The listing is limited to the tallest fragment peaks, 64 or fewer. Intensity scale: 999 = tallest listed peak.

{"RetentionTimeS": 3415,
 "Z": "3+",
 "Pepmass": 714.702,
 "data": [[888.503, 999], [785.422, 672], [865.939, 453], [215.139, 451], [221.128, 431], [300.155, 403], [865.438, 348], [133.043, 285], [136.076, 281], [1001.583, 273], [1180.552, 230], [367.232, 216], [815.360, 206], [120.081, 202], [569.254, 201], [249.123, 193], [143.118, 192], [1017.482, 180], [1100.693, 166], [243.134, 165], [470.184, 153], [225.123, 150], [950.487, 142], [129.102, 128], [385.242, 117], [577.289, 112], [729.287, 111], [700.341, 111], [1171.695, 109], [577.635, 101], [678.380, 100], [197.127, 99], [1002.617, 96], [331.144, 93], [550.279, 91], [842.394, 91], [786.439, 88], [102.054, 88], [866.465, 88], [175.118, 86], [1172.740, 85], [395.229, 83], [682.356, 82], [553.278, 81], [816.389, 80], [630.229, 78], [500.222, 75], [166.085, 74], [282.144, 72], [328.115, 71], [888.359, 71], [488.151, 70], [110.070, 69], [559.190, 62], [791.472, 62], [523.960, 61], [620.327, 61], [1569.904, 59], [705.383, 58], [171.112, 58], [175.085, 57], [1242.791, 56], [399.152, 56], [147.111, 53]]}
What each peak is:
* 166.085 = y1 +F
* 550.279 = y4 +NNR
* 888.503 = y7 +PIK
* 1001.583 = y8 +I
* 1171.695 = y10 +AV
* 785.422 = y14++
* 865.438 = y15++ +C(cam)
* 950.487 = y17++ +GI
* 243.134 = b2 +EL
* 300.155 = b3 +G
* 225.123 = b2-H2O
* 282.144 = b3-H2O
* 395.229 = b4-H2O
* 102.054 = a1
* 215.139 = a2
* 143.118 = internal LG-CO
* 171.112 = internal LG
* 328.115 = internal PDD
* 331.144 = internal GIC(cam)
* 399.152 = internal PDDA
* 470.184 = internal PDDAA
* 569.254 = internal PDDAAV
* 120.081 = Imm-F
* 133.043 = Imm-C(cam)
* 865.939 = y15++ iso1
First choice: ELGIC(cam)PDDAAVIPIKNNRF (confident, 99%)
Mods: carbamidomethylation on C5; Molecular formula: C94H152N26O29S; Calculated monoisotopic mass: 2141.0939 Da; Explained intensity: 57%; Source protein: Prolactin-inducible protein (PIP, P12273); Position in protein: 119-137; Measured neutral mass: 2141.084 Da; Order not fixed by the main ion series: E1-L2, P6-A9, A10-V11, P13-K15, N16-R18

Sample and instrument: Source species: Homo sapiens. Fragmentation method: HCD.